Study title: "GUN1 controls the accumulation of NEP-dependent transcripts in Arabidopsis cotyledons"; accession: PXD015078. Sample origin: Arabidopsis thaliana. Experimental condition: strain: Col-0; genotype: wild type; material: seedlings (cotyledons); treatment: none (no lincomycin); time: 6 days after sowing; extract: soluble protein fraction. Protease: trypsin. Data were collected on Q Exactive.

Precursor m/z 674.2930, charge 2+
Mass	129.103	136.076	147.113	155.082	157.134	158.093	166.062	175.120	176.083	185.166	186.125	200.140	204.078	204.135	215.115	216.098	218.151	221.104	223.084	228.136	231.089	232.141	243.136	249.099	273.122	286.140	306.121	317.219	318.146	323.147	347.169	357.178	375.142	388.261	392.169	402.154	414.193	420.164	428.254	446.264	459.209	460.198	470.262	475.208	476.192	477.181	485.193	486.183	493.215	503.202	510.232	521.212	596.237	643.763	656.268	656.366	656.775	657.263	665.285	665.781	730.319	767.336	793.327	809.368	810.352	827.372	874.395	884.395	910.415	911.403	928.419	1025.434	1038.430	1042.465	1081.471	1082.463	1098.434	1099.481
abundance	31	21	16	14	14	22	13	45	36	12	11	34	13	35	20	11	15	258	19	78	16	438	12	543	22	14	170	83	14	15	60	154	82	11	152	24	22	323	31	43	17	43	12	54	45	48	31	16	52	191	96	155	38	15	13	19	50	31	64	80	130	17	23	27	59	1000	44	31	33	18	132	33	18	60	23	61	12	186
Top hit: [Glu->pyro-Glu]-EHGNTPGYYDGR, more likely than not, 75%; or other, less likely, 25%
Neutral mass: 1346.571 Da
Identified fragments: 175.12 y1 +R, 232.14 y2 +G, 347.17 y3 +D, 510.23 y4 +Y, 730.32 y6 +GY, 827.37 y7 +P, 414.19 y7^2, 928.42 y8 +T, 1042.47 y9 +N, 1099.48 y10 +G, 249.10 b2 +[Glu->pyro-Glu]-EH, 306.12 b3 +G, 420.16 b4 +N, 521.21 b5 +T, 158.09 y1-17, 215.12 y2-17, 656.27 y5-17, 809.37 y7-18, 810.35 y7-17, 910.42 y8-18, 1025.43 y9-17, 1081.47 y10-18, 1082.46 y10-17, 231.09 b2-18, 402.15 b4-18, 503.20 b5-18, 1098.43 b10-18, 221.10 a2, 392.17 a4, 493.22 a5, 665.29 precursor-18^2, 665.78 precursor-17^2, 155.08 internal PG, 216.10 internal NT, 273.12 internal GNT, 318.15 internal PGY, 596.24 internal PGYYD, 136.08 imm Y